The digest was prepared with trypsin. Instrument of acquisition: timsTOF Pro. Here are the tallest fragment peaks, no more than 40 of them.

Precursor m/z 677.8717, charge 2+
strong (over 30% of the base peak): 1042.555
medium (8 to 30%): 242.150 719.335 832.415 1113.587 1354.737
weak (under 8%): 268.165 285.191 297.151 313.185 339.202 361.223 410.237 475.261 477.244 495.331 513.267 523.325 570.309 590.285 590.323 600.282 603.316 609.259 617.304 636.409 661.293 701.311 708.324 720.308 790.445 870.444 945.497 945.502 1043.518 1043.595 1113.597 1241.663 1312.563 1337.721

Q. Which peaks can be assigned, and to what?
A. y9 (1042.555), y7 (832.415), y6 (719.335), b3 (242.150), y10 (1113.587), precursor (1354.737), y4 (475.261), b4 (313.185), y5 (590.285), b7 (636.409), b6 (523.325), b5 (410.237), a4 (285.191), y6-H2O (701.311), y8 (945.502), a6 (495.331), y9-NH3²⁺ (513.267), y12 (1241.663), y3 (361.223)

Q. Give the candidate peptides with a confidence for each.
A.
  LGAAPLIEDNSVR (confident, 99%)

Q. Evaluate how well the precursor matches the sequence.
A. The m/z should be 677.8699 in theory, so the error is +2.7 ppm.

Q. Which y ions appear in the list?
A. y3, y4, y5, y6, y7, y8, y9, y10 and y12.

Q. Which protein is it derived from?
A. TonB-dependent receptor (CCNA_01203, A0A0H3C6R8), residues 576 to 588.